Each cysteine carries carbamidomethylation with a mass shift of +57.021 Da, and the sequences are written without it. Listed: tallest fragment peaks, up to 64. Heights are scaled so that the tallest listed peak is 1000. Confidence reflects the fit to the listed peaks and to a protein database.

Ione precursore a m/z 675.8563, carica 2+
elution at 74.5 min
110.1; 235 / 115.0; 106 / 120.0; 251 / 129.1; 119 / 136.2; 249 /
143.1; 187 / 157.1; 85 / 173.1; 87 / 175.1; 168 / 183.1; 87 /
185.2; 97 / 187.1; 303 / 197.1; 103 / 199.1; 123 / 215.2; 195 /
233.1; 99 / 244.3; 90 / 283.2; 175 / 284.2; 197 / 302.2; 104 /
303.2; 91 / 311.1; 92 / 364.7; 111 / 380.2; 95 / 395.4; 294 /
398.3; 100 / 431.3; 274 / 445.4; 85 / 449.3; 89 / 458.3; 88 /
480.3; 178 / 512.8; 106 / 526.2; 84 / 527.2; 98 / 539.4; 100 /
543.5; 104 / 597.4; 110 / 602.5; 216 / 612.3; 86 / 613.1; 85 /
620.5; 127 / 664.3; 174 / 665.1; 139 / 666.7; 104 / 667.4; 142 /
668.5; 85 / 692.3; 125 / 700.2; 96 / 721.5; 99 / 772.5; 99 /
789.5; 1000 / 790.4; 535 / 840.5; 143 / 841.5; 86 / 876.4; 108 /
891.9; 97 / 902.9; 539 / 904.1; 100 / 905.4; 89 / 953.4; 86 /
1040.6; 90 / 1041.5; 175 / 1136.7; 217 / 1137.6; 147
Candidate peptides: {"TISFIPPDGTFR": "confident"}
Mods: none
Chemical formula: C63H95N15O18
Matched intensity: 41%
Bonds covered: 7 of 11
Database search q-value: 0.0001
Species: Toxoplasma gondii
Measured neutral mass: 1349.698 Da
Assignments:
- 120.0: imm(F)
- 175.1: y1
- 187.1: a2
- 197.1: b2-18
- 215.2: b2
- 284.2: b3-18
- 302.2: b3
- 395.4: y7^2
- 431.3: b4-18
- 449.3: b4
- 480.3: y4
- 692.3: y6
- 789.5: y7
- 790.4: y7 isotope
- 1136.7: y10
- 1137.6: y10 isotope

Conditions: The sample under study is from Toxoplasma gondii. Cryo-EM structures of the Toxoplasma gondii conoid complexes were determined and conoid proteins identified. Proteomics of isolated conoid preparations (gel-separated, pooled sections) supported protein identification; a single run is deposited. Digestion protease: trypsin. Spectra from Orbitrap Eclipse. Fragments were measured at unit resolution, so match them within 0.5 m/z.